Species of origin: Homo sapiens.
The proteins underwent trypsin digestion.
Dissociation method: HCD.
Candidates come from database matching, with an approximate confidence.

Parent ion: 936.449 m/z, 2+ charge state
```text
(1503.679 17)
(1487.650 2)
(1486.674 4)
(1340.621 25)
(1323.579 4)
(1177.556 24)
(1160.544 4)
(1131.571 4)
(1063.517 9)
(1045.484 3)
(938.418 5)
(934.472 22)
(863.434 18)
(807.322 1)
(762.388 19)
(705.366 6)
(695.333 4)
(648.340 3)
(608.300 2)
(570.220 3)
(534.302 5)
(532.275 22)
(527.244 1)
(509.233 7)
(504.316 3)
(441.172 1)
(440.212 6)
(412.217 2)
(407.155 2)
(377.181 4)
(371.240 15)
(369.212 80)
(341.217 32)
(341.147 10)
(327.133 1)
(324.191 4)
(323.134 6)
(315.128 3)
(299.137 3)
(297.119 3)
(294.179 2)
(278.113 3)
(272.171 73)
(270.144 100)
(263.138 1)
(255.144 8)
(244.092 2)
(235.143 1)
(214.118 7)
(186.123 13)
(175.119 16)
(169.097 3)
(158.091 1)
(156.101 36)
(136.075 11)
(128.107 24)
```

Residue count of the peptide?
Number of residues: 16.

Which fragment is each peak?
[(128.107, "a1"), (136.075, "imm. Y"), (156.101, "b1"), (158.091, "y1-NH3"), (175.119, "y1"), (186.123, "NV-CO internal"), (214.118, "NV internal"), (235.143, "VY-CO internal"), (244.092, "NE internal"), (255.144, "y2-NH3"), (263.138, "VY internal"), (270.144, "b2"), (272.171, "y2"), (278.113, "YN internal"), (297.119, "NEA-H2O internal"), (299.137, "YY-CO internal"), (315.128, "NEA internal"), (327.133, "YY internal"), (341.217, "a3"), (369.212, "b3"), (371.240, "y3"), (377.181, "NVY internal"), (407.155, "YNE internal"), (441.172, "YYN internal"), (532.275, "b4"), (534.302, "y4"), (570.220, "YYNE internal"), (648.340, "y5"), (695.333, "b5"), (705.366, "y6"), (762.388, "y7"), (863.434, "y8"), (934.472, "y9"), (938.418, "b7"), (1063.517, "y10"), (1177.556, "y11"), (1340.621, "y12"), (1503.679, "y13")]

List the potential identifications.
(+42.01)-INVYYNEATGGNYVPR
Confidence: confident, 99%
Runners-up: none close

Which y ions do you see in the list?
y1, y2, y3, y4, y5, y6, y7, y8, y9, y10, y11, y12 and y13.

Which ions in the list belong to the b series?
b1, b2, b3, b4, b5 and b7.